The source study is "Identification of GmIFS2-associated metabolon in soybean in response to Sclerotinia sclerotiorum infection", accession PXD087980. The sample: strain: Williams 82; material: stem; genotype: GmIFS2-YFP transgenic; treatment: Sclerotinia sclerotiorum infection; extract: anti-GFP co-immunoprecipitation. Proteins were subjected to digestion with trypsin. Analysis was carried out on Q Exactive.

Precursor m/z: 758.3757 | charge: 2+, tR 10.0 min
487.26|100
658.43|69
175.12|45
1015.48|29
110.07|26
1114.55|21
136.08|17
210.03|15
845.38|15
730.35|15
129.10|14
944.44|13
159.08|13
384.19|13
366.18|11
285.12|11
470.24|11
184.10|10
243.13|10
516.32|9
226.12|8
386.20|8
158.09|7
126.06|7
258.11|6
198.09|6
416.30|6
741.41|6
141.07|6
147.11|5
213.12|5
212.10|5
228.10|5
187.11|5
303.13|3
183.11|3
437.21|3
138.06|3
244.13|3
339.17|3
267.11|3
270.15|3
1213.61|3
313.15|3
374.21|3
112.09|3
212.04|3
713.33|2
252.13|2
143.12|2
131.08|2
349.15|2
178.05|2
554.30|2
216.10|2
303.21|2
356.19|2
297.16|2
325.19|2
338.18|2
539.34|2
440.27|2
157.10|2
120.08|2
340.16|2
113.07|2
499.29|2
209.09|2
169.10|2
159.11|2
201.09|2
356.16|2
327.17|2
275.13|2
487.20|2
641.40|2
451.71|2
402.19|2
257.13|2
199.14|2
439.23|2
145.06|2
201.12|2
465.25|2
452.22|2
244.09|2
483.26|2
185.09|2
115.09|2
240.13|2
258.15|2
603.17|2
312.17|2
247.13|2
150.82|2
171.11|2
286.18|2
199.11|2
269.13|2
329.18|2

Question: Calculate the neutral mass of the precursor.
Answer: The m/z less the proton mass (1.00728), all multiplied by 2, is 1514.737 Da.

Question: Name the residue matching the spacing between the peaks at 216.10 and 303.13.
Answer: With a residue mass of 87.03, serine (S) matches the gap of 87.03.

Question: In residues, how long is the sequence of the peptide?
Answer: Peptide length = 15 residues.

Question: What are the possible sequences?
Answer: {"GTGSVVAVDQDPNTR": "99%"}

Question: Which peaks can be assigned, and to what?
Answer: 112.09 = immonium R-NH3; 131.08 = a2; 141.07 = b2-H2O; 143.12 = internal VA-CO; 145.06 = internal GS; 158.09 = y1-NH3; 159.08 = b2; 159.11 = internal SV-CO; 169.10 = internal SV-H2O; 171.11 = internal VA; 175.12 = y1; 187.11 = internal SV; 198.09 = b3-H2O; 199.14 = internal VV; 212.10 = internal PN; 216.10 = b3; 226.12 = internal GSV-H2O; 244.09 = internal DQ; 244.13 = internal GSV; 275.13 = a4; 285.12 = b4-H2O; 303.13 = b4; 313.15 = internal PNT; 374.21 = a5; 384.19 = b5-H2O; 402.19 = b5; 470.24 = y4-NH3; 483.26 = b6-H2O; 487.26 = y4; 554.30 = b7-H2O; 713.33 = y6-NH3; 730.35 = y6; 845.38 = y7; 944.44 = y8; 1015.48 = y9; 1114.55 = y10

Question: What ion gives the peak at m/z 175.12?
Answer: m/z 175.12 is labelled y1, which refers to the last residue (R), charge 1+.

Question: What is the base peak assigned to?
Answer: The ion observed at m/z 487.26 is y4. It represents the last 4 residues (PNTR), charge 1+.

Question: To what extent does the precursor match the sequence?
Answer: The theoretical m/z is 758.3735, which gives an error of +2.9 ppm.